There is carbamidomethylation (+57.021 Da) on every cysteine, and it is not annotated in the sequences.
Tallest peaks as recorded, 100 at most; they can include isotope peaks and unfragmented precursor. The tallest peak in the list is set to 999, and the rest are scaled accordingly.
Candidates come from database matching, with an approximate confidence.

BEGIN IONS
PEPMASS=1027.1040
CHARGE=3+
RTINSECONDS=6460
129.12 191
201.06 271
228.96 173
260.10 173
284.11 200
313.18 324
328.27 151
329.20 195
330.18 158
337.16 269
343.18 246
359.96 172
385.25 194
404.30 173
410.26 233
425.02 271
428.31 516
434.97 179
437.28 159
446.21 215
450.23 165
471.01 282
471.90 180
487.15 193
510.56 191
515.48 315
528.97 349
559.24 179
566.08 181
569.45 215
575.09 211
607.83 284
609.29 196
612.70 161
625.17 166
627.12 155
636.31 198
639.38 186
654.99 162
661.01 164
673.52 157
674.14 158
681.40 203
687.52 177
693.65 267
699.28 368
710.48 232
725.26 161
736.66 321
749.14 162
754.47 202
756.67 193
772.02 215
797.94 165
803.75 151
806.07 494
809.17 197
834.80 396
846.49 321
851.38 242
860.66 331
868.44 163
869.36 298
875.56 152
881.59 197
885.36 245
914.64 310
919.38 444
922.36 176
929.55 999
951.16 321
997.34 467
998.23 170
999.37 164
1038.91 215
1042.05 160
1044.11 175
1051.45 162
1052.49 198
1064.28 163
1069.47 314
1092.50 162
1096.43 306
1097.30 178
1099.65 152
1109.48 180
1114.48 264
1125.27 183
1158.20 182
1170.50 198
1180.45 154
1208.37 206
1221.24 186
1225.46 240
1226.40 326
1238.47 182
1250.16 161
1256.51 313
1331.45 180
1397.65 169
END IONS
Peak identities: y_4 (446.21), y_18++ (1042.05), b_3 +RAD (343.18), b_4 +Q (471.01), b_6 +GP (625.17), b_6++ (313.18), b_8 +QD (868.44), b_9 +E (997.34), b_10 +V (1096.43), b_11 +E (1225.46), b_13 +AT (1397.65), b_17++ (951.16), a_1 (129.12), b_13++ or y_7-H3PO4 (699.28), b_9 isotope (998.23), b_10 isotope (1097.30)
Putative peptide: RADQGPQDEVEATQM(ox)NDLTS(ph)AIS(ph)PSSR
Probability: 0.45
Not ruled out: RADQGPQDEVEATQM(ox)NDLTSAIS(ph)PS(ph)SR [0.15]; RADQGPQDEVEATQM(ox)NDLT(ph)SAIS(ph)PSSR [0.15]; RADQGPQDEVEATQM(ox)NDLTSAIS(ph)PSS(ph)R [0.10]

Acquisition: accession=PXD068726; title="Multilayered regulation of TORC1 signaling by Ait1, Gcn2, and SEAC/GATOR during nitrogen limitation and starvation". Sample source (organism): Saccharomyces cerevisiae. The study examines how the TORC1 regulators Ait1, Gcn2 and SEAC/GATOR tune TORC1 signalling in budding yeast as cells shift from glutamine to proline medium and then to complete nitrogen starvation. Phosphoproteomics, with total protein measured from the enrichment flow-through, is compared across mutant strains and nitrogen conditions. Protease for the digest: trypsin. The spectra were recorded on Orbitrap Fusion Lumos. Low-resolution MS/MS; allow 0.5 m/z on fragment masses.